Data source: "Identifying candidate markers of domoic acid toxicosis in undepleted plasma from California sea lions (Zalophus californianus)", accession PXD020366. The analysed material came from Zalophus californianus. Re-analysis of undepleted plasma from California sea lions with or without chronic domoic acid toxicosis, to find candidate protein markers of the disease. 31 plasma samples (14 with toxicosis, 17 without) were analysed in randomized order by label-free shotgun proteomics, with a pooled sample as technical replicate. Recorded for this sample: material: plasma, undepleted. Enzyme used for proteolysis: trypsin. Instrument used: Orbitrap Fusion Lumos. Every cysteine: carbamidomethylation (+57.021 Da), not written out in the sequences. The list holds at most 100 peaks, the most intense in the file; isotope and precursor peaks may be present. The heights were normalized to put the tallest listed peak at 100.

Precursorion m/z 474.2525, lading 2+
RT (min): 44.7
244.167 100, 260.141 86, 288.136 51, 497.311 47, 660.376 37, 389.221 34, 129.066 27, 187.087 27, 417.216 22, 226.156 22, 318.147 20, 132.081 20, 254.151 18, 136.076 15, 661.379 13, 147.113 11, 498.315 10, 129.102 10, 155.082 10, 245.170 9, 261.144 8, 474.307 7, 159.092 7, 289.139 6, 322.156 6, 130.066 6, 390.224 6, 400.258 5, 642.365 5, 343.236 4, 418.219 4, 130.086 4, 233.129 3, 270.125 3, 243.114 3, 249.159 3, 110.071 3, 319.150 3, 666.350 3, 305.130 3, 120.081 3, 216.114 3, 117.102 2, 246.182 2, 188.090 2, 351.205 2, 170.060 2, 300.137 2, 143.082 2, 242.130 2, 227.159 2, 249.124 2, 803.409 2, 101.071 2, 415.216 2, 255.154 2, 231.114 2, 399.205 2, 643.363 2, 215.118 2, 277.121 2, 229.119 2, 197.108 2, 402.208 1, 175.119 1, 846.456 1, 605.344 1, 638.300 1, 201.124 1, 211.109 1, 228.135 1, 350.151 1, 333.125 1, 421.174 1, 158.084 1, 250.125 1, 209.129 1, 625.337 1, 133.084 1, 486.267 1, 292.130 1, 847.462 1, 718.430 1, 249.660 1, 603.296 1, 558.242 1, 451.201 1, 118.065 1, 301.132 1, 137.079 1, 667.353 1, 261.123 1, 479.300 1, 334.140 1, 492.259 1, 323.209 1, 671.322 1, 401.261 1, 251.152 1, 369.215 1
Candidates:
#1 TWYPGVPK (99%)
Monoisotopic mass: 946.4913 Da
Backbone bonds with an ion: 7 of 7
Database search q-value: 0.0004
From protein: C4b-binding protein alpha chain isoform X1 (C4BPA, A0A6J2ESF8)
Residues: 561-568
Species: Zalophus californianus
Observed mass: 946.490 Da
Annotation: [(147.11, "y1"), (244.17, "y2"), (343.24, "y3"), (400.26, "y4"), (497.31, "y5"), (249.16, "y5(2+)"), (660.38, "y6"), (846.46, "y7"), (288.14, "b2"), (451.20, "b3"), (129.10, "y1-18"), (130.09, "y1-17"), (226.16, "y2-18"), (415.22, "y7-17(2+)"), (270.13, "b2-18"), (260.14, "a2"), (155.08, "internal PG"), (233.13, "internal YP-28"), (254.15, "internal PGV"), (261.12, "internal YP"), (318.15, "internal YPG"), (322.16, "internal WY-28"), (350.15, "internal WY"), (351.21, "internal PGVP"), (417.22, "internal YPGV"), (136.08, "immonium Y"), (159.09, "immonium W"), (137.08, "immonium Y 13C"), (227.16, "y2-18 13C"), (245.17, "y2 13C"), (249.66, "y5(2+) 13C"), (255.15, "internal PGV 13C"), (261.14, "a2 13C"), (289.14, "b2 13C"), (319.15, "internal YPG 13C"), (401.26, "y4 13C"), (418.22, "internal YPGV 13C"), (498.32, "y5 13C"), (661.38, "y6 13C"), (847.46, "y7 13C")]